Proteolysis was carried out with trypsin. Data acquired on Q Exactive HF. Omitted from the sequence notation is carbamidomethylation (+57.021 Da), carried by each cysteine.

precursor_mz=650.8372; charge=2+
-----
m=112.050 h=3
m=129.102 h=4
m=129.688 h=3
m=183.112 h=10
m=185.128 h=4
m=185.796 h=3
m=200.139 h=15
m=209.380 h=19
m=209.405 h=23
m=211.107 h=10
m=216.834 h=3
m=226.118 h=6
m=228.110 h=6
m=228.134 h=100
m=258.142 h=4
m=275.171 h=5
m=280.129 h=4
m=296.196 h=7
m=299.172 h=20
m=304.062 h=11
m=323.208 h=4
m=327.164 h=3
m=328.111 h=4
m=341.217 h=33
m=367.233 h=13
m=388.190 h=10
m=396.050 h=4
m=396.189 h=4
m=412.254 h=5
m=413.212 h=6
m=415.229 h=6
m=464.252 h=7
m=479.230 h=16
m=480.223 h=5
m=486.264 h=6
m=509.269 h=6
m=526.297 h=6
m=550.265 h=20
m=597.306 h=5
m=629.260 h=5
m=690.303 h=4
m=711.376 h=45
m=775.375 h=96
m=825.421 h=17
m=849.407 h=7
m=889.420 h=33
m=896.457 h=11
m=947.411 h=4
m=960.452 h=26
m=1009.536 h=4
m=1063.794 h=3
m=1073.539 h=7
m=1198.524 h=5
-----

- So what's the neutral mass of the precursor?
  Taking the proton mass 1.00728 off the m/z and then multiplying by 2 gives 1299.660 Da.

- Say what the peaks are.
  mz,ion
129.10,y(1)-H2O
185.13,internal LA
200.14,a(2)
211.11,b(2)-NH3
226.12,internal PQ
228.13,b(2)
258.14,y(2)-NH3
275.17,y(2)
299.17,internal NLA
323.21,b(3)-H2O
341.22,b(3)
388.19,y(7)++
412.25,b(4)
413.21,internal NLAN
415.23,y(4)-CH4SO
479.23,y(4)
486.26,y(5)-CH4SO
509.27,b(5)-NH3
526.30,b(5)
550.27,y(5)
711.38,y(7)-CH4SO
775.38,y(7)
825.42,y(8)-CH4SO
889.42,y(8)
896.46,y(9)-CH4SO
960.45,y(9)
1009.54,y(10)-CH4SO
1073.54,y(10)

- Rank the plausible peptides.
  LNLANPQAGM[Oxidation]QK, probability 99%

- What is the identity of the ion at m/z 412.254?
  Ion b(4) is the peak at m/z 412.254: the first 4 residues (LNLA), charge 1+.

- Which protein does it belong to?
  Ribosomal protein RPS6 (TGRH88_009220, A0A7J6KCE7), residues 61 to 72.

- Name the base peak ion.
  m/z 228.134 corresponds to b(2), i.e. the first 2 residues (LN), charge 1+.

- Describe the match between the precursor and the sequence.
  That is an error of -0.5 ppm, since the calculated m/z is 650.8375.